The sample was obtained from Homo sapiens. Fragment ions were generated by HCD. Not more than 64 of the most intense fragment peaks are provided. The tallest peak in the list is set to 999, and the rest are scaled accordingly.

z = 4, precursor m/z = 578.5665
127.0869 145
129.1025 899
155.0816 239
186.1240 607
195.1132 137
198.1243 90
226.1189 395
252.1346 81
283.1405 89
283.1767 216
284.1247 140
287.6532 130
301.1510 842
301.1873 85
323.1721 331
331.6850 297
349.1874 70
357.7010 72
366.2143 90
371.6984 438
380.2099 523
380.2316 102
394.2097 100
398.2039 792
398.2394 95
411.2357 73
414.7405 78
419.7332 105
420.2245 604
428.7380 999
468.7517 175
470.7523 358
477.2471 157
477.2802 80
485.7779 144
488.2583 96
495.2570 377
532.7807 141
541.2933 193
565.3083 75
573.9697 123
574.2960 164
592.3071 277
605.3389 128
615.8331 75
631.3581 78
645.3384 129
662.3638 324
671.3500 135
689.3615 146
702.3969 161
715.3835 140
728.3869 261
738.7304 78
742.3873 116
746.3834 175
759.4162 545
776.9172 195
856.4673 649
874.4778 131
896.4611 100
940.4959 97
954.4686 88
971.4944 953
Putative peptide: PPGKPQGPPPQGGNKPQGPPPPGK - confident
PTMs: none
Calculated monoisotopic mass: 2310.2233 Da
Intensity explained: 66%
Precursor neutral mass: 2310.237 Da
Residues whose order the peaks leave open: P10-Q11, G12-K15, P16-G18, P22-K24
Peak assignments: 301.1873: y(3), 398.2394: y(4), 874.4778: y(9), 615.8331: y(13) 2+, 728.3869: y(15) 2+, 776.9172: y(16) 2+, 738.7304: y(23) 3+, 195.1132: b(2), 252.1346: b(3), 380.2316: b(4), 477.2802: b(5), 605.3389: b(6), 662.3638: b(7), 331.6850: b(7) 2+, 759.4162: b(8), 380.2099: b(8) 2+, 856.4673: b(9), 428.7380: b(9) 2+, 541.2933: b(11) 2+, 573.9697: b(18) 3+, 129.1025: y(1)-H2O, 186.1240: y(2)-H2O, 283.1767: y(3)-H2O, 671.3500: y(14)-NH3 2+, 645.3384: b(7)-NH3, 323.1721: b(7)-NH3 2+, 742.3873: b(8)-NH3, 371.6984: b(8)-NH3 2+, 419.7332: b(9)-H2O 2+, 420.2245: b(9)-NH3 2+, 468.7517: b(10)-NH3 2+, 532.7807: b(11)-NH3 2+, 127.0869: PG-CO internal, 155.0816: PG internal, 198.1243: PQ-CO internal, 226.1189: PQ internal, 283.1405: PQG internal, 349.1874: GPPP internal, 411.2357: GKPQ internal, 477.2471: PQGPP internal, 565.3083: PGKPQG internal, 574.2960: PQGPPP internal